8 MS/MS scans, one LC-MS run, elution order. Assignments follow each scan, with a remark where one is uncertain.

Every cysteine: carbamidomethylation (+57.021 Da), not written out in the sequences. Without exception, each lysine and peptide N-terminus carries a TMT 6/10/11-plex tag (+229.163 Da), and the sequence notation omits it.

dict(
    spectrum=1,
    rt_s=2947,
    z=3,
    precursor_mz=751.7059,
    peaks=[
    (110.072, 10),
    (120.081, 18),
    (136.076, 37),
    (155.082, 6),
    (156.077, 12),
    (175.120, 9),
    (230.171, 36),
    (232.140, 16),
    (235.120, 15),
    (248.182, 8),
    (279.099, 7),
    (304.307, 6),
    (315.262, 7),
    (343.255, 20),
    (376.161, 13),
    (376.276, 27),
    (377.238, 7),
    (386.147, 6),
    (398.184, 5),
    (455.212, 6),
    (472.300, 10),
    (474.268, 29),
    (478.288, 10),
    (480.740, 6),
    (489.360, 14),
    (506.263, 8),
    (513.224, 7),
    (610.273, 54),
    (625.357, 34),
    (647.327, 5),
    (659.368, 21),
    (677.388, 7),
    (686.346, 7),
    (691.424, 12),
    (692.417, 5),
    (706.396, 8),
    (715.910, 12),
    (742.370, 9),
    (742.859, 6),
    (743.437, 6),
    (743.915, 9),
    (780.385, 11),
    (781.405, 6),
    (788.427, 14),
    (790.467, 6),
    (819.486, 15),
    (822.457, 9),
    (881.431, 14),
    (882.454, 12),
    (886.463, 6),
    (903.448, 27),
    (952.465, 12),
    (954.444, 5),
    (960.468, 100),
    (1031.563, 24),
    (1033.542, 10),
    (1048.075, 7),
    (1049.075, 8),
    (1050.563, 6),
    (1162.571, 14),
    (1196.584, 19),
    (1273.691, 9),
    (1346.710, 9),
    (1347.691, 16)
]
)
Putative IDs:
1. FTFYDGPPFATGLPHYGH - almost certain
Precursor error: +2.9 ppm | Observed mass: 2252.096 Da
Peak annotations: 156.077 is y1; 376.161 is y3; 513.224 is y4; 610.273 is y5; 780.385 is y7; 881.431 is y8; 952.465 is y9; 1196.584 is y11; 647.327 is y12^2; 377.238 is b1; 478.288 is b2; 625.357 is b3; 788.427 is b4; 903.448 is b5; 960.468 is b6; 155.082 is int GP; 235.120 is int PH; 279.099 is int YD; 398.184 is int PHY; 110.072 is imm. H; 120.081 is imm. F; 136.076 is imm. Y; 230.171 is whole tag

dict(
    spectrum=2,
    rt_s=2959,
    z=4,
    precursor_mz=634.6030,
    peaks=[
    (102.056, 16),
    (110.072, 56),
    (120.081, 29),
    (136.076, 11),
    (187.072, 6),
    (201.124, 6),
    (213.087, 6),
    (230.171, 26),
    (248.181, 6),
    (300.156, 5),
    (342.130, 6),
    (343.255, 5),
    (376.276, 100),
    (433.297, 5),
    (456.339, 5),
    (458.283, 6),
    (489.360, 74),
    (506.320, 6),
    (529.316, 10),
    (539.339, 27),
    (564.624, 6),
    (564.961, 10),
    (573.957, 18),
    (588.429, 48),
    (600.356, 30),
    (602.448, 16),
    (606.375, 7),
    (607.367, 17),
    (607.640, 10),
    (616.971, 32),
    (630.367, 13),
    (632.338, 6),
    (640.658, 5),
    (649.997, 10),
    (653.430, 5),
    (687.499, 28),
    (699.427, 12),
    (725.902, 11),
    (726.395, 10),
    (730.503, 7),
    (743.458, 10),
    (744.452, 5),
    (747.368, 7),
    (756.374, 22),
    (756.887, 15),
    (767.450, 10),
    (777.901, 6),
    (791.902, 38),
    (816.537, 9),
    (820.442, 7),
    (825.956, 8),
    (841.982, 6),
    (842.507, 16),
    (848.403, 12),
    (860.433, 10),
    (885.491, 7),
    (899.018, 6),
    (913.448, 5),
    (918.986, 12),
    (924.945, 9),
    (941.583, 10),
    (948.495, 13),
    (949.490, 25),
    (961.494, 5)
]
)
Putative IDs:
1. VEAAVGESLFQEAHEVVLK with a sodium ion in place of a proton (+21.982 Da); the site is not settled - highly likely
Observed mass: 2534.383 Da
Peak annotations: 376.276 is y1; 489.360 is y2; 588.429 is y3; 687.499 is y4; 816.537 is y5; 725.902 is y10^2; 825.956 is y12^2; 918.986 is y14^2; 458.283 is b2; 529.316 is b3; 600.356 is b4; 699.427 is b5; 885.491 is b7; 860.433 is b14^2; 924.945 is b15^2; 187.072 is int GE; 201.124 is int SL; 102.056 is imm. E; 110.072 is imm. H; 120.081 is imm. F; 230.171 is whole tag

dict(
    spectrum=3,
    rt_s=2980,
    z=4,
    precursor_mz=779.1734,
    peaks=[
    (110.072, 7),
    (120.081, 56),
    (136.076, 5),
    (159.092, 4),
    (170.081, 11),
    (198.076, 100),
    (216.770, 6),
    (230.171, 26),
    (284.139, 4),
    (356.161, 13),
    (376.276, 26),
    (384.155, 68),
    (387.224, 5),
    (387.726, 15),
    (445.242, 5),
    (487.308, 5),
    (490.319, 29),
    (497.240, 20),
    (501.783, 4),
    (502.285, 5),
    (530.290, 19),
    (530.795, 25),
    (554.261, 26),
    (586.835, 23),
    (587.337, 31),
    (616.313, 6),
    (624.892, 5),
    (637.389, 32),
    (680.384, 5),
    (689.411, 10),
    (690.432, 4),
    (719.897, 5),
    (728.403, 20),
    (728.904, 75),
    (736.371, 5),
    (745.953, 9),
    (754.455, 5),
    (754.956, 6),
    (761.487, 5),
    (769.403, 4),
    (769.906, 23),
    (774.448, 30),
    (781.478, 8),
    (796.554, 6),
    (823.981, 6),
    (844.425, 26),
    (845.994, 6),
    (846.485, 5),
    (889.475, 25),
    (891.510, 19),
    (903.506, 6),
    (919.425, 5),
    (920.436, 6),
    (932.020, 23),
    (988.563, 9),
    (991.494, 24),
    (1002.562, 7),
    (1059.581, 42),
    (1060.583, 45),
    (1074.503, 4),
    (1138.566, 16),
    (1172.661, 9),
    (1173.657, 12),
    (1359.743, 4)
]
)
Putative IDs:
1. GVDDLDFFIGDEAIEKPTYAT(-h2o)K - about even
2. GVDDLDFFIGDEAIEKPT(-h2o)YATK - about even
Localization is not certain.
Observed mass: 3112.664 Da
Peak annotations (best match): 376.276 is y1; 891.510 is y6; 624.892 is y7^2; 689.411 is y8^2; 745.953 is y9^2; 781.478 is y10^2; 845.994 is y11^2; 903.506 is y12^2; 932.020 is y13^2; 988.563 is y14^2; 616.313 is b4; 844.425 is b6; 991.494 is b7; 1138.566 is b8; 120.081 is imm. F; 136.076 is imm. Y; 230.171 is whole tag

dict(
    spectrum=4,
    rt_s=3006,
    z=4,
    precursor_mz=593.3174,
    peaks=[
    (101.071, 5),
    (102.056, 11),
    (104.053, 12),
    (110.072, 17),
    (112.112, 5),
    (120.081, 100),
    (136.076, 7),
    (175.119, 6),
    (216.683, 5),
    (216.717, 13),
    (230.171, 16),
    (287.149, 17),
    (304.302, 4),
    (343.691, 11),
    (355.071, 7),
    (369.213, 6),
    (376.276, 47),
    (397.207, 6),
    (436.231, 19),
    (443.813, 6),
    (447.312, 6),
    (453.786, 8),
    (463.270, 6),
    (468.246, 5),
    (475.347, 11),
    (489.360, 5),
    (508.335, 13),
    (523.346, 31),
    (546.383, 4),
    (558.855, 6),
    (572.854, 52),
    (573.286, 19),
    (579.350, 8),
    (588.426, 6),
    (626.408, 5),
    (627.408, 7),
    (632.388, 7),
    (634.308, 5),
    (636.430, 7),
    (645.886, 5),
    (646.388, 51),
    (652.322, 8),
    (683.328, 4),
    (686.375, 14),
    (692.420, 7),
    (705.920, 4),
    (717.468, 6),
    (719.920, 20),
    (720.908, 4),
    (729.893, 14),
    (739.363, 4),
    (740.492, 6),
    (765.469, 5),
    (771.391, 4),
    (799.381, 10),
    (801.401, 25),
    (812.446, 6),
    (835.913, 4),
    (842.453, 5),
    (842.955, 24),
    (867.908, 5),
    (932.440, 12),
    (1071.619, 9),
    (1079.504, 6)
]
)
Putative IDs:
1. M(ox)SSTFIGNSTAIQELFK, carrying a sodium ion in place of a proton (+21.982 Da) at an undetermined site - about even
Observed mass: 2369.240 Da
Peak annotations: 376.276 is y1; 523.346 is y2; 636.430 is y3; 729.893 is y11^2; 652.322 is b4; 799.381 is b5; 634.308 is b4-H2O; 771.391 is a5; 101.071 is imm. Q; 104.053 is imm. M; 120.081 is imm. F; 230.171 is whole tag

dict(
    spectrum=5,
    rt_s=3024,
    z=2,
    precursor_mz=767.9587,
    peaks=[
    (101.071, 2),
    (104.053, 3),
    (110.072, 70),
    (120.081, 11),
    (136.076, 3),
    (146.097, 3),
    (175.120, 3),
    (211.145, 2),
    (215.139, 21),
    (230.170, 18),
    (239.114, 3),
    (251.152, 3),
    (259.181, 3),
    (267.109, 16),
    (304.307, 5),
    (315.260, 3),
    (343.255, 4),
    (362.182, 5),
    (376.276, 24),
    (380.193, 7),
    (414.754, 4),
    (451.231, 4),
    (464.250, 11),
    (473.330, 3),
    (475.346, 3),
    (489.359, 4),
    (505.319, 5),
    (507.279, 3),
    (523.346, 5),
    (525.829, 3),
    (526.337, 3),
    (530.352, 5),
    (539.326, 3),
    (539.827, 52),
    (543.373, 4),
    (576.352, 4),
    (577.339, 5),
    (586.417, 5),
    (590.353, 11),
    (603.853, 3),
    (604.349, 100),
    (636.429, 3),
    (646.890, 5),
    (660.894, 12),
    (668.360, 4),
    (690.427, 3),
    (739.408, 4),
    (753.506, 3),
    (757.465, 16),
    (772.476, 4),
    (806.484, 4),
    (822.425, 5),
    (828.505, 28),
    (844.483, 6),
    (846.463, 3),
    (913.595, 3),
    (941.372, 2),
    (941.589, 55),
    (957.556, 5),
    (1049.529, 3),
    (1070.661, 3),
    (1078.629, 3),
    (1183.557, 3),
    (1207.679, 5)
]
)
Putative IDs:
1. ITVVDAIHEIPV - almost certain
Precursor error: +3.8 ppm | Observed mass: 1533.903 Da
Peak annotations: 215.139 is y2; 343.255 is b1; 543.373 is b3; 757.465 is b5; 828.505 is b6; 941.589 is b7; 539.827 is b8^2; 1207.679 is b9; 604.349 is b9^2; 660.894 is b10^2; 315.260 is a1; 913.595 is a7; 211.145 is int IP; 239.114 is int HE-CO; 251.152 is int IH; 267.109 is int HE; 362.182 is int IHE-H2O; 380.193 is int IHE; 451.231 is int AIHE; 110.072 is imm. H; 230.170 is whole tag

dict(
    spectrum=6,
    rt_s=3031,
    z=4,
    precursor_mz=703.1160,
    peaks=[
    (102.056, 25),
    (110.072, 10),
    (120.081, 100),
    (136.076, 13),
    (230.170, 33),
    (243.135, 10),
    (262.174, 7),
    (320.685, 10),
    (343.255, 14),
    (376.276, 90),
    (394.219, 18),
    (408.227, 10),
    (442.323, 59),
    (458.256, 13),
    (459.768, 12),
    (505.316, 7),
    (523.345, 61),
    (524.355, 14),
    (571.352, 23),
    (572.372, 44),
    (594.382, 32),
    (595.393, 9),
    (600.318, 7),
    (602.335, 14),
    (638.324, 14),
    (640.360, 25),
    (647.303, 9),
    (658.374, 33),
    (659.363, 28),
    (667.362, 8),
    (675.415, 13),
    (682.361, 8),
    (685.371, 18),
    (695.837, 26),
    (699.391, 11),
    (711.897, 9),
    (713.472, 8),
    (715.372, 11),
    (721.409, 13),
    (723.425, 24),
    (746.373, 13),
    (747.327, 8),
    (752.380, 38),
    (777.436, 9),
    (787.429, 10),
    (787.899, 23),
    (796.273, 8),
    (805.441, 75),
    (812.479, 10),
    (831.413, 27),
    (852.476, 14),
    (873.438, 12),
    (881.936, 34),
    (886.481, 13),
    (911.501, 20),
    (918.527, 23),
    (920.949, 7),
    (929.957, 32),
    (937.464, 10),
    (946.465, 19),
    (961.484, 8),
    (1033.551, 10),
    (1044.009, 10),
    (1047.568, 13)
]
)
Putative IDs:
1. NNLSFIETSALDSTNVEEAFK and a sodium ion in place of a proton (+21.982 Da), position not fixed by the fragments - highly likely
Observed mass: 2808.435 Da
Peak annotations: 376.276 is y1; 523.345 is y2; 262.174 is y2^2; 594.382 is y3; 723.425 is y4; 695.837 is y10^2; 752.380 is y11^2; 787.899 is y12^2; 831.413 is y13^2; 881.936 is y14^2; 946.465 is y15^2; 458.256 is b2; 658.374 is b4; 805.441 is b5; 918.527 is b6; 1047.568 is b7; 640.360 is b4-H2O; 787.429 is b5-H2O; 243.135 is int IE; 102.056 is imm. E; 120.081 is imm. F; 230.170 is whole tag

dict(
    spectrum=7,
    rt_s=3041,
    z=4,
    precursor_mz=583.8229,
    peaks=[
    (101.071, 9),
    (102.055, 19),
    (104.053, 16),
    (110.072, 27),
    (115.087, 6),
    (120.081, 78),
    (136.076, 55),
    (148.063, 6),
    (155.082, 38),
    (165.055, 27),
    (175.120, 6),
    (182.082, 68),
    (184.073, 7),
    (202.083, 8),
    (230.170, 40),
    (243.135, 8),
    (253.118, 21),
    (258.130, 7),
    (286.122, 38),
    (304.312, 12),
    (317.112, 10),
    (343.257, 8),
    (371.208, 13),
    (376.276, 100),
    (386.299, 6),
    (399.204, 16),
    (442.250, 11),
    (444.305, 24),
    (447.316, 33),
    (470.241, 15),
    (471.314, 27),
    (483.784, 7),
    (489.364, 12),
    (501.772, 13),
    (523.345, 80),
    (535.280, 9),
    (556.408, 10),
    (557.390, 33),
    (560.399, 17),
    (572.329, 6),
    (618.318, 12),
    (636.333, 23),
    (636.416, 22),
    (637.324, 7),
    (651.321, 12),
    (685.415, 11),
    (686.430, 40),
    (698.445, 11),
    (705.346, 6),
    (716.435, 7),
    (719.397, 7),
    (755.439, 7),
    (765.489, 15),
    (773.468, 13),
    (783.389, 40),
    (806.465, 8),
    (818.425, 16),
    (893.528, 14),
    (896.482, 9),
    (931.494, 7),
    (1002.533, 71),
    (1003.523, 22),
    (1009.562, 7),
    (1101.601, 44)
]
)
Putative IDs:
1. MSSTFIGNSTAIQELFK - about even
2. M(ox)ASTFIGNSTAIQELFK - less likely
3. M(ox)SATFIGNSTAIQELFK - less likely
The evidence is split between these peptides.
Observed mass: 2331.262 Da
Peak annotations (best match): 376.276 is y1; 523.345 is y2; 636.416 is y3; 893.528 is y5; 535.280 is b3; 636.333 is b4; 783.389 is b5; 896.482 is b6; 618.318 is b4-H2O; 101.071 is imm. Q; 102.055 is imm. E; 104.053 is imm. M; 120.081 is imm. F; 230.170 is whole tag

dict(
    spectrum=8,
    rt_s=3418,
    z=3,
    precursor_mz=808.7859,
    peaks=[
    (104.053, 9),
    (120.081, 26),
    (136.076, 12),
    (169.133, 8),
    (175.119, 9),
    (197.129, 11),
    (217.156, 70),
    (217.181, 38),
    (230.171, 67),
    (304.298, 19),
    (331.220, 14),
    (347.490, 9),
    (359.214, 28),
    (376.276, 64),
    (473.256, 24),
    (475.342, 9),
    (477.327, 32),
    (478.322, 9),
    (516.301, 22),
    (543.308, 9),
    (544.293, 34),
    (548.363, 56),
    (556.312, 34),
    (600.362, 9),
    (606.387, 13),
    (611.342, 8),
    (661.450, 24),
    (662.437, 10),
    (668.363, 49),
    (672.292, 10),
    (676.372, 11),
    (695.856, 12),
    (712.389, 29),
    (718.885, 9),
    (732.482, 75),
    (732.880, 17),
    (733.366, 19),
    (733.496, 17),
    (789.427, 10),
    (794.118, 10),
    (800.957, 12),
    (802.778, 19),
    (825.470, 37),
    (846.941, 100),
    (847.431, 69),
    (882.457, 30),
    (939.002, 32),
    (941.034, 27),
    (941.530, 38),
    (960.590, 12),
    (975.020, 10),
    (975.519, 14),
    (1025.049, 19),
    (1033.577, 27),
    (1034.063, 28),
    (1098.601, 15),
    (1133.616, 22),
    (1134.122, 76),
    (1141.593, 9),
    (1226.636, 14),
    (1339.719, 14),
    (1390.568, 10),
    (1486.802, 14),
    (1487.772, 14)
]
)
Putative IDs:
1. ENAPAIIFIDEIDAIATK with a sodium ion in place of a proton (+21.982 Da) (unlocalised) - highly likely
Observed mass: 2423.336 Da
Peak annotations: 376.276 is y1; 477.327 is y2; 548.363 is y3; 661.450 is y4; 732.482 is y5; 960.590 is y7; 1226.636 is y9; 1339.719 is y10; 1486.802 is y11; 941.034 is y15^2; 1033.577 is y17^2; 359.214 is b1; 473.256 is b2; 544.293 is b3; 712.389 is b5; 825.470 is b6; 1025.049 is y17-NH3^2; 516.301 is a3; 802.778 is parent-H2O^3; 120.081 is imm. F; 230.171 is whole tag; 941.530 is y15^2 M+1

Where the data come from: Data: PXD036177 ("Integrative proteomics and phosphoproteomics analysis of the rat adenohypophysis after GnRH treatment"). The sample analysed here came from Rattus norvegicus. The proteins were cleaved with trypsin. The instrument was Q Exactive HF, and the fragmentation method was HCD.